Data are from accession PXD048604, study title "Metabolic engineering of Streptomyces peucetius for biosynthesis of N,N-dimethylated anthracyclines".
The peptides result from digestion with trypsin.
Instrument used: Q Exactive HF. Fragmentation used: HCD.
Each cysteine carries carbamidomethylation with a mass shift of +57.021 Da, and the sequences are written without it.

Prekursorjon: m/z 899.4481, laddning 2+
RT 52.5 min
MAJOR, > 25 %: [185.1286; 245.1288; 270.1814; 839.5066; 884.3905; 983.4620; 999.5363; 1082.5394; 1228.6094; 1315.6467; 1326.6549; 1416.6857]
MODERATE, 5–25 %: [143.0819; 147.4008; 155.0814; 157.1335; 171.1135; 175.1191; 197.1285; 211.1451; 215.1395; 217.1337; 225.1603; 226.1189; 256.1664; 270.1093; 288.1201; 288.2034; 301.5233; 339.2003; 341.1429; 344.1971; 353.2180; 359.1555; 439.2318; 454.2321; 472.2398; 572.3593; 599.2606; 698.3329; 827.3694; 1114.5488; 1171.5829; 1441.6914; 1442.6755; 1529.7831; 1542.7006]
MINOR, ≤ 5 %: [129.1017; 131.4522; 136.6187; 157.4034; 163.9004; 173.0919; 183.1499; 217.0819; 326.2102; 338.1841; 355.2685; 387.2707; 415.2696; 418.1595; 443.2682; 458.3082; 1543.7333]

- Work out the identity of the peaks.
  y1 175.1191, y2 338.1841, y3 439.2318, y4 599.2606, y5 698.3329, y6 827.3694, y7 884.3905, y8 983.4620, y9 1082.5394, y11 1326.6549, y12 1441.6914, y13 1542.7006, b2 185.1286, b3 256.1664, b5 472.2398, b4-H2O 339.2003, b5-H2O 454.2321, b14-H2O 1442.6755, a2 157.1335, internal-AA 143.0819, internal-AT-H2O 155.0814, internal-AT 173.0919, internal-TD 217.0819, internal-PF-CO 217.1337, internal-PF 245.1288, internal-ATD-H2O 270.1093, internal-ATD 288.1201, internal-PFV 344.1971, internal-AATD 359.1555, internal-PFVV 443.2682

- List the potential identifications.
  #1 IAATDPFVVGEVCTYR	confident, 99%
Probably co-isolated: IGVLTSGGDCPGLNAVIR, charge 2, m/z 899.98; its peaks: b2 171.1135, b3 270.1814, y2 288.2034, y3 387.2707, y4 458.3082, y8 839.5066, y9 999.5363, y11 1171.5829, y12 1228.6094, y13 1315.6467, y14 1416.6857, y15 1529.7831